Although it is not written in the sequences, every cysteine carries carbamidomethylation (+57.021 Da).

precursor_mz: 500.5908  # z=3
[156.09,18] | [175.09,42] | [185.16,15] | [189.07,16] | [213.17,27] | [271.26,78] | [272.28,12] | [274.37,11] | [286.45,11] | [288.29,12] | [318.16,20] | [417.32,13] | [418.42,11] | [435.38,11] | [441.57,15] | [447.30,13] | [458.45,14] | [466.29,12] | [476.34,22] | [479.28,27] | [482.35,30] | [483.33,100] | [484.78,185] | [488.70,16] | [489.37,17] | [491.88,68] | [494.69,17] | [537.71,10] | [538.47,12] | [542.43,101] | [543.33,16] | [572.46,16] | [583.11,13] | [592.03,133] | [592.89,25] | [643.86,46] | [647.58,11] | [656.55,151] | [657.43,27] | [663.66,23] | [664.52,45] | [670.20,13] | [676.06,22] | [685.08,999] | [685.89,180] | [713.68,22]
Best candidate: MGEVTFDKIFGQK, 0.99
PTMs: none | Formula: C68H106N16O20S | Explained intensity: 56% | Bond coverage: 6 of 12
Ions assigned: b3 318.16, y4 479.28, y8++ 491.88, y9++ 542.43, y10++ 592.03, y11++ 656.55, y12-H2O++ 676.06, y12++ 685.08

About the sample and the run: The sample was prepared from Magallana gigas. Cleaved with trypsin. Fragment m/z values are accurate only to about 0.5.